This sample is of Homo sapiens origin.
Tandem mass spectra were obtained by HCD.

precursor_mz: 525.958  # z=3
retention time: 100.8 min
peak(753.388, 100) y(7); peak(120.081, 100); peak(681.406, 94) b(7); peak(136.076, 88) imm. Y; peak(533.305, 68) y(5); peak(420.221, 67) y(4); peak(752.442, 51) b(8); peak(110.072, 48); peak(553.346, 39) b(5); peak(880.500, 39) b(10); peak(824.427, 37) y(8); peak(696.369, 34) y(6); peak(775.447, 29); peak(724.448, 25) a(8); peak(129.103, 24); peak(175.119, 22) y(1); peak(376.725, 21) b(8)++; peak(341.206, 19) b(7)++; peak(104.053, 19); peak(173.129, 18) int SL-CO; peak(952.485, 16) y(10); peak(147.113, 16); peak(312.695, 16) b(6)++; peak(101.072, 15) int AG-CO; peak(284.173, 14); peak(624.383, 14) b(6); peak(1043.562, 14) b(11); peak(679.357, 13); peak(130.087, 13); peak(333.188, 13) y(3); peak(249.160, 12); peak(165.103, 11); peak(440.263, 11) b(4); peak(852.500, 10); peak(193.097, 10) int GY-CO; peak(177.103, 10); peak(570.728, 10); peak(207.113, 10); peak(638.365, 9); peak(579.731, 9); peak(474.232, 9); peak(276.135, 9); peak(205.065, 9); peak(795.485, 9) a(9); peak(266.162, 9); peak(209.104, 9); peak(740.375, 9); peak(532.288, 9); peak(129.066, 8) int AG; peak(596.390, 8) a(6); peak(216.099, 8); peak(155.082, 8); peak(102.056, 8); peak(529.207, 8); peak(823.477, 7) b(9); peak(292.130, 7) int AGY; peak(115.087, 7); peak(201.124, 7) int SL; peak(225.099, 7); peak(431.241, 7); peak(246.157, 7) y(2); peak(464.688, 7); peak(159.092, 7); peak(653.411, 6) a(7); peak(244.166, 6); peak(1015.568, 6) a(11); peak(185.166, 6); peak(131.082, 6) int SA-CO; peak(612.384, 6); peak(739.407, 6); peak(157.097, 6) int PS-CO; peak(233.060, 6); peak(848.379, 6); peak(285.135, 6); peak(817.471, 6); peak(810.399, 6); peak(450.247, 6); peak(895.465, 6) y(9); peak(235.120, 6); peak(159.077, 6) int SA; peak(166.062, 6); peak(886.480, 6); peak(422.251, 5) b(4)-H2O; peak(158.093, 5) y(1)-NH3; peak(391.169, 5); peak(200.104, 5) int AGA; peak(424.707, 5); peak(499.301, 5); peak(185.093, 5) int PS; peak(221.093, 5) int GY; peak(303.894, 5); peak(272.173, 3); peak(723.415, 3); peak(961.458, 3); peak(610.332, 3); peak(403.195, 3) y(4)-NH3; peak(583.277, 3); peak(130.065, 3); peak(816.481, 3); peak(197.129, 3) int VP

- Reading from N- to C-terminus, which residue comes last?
  That is arginine (R).

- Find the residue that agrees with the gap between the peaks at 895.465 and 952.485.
  Subtraction gives 57.020, which matches the residue mass of glycine (G) (57.021).

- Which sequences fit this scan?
  RVPSLAGAAGYISSAR 99%

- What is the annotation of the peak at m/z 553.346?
  Ion b(5) is the peak at m/z 553.346: the first 5 residues (RVPSL), charge 1+.

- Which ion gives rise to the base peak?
  Peak m/z 753.388 -> y(7): the last 7 residues (GYISSAR), charge 1+.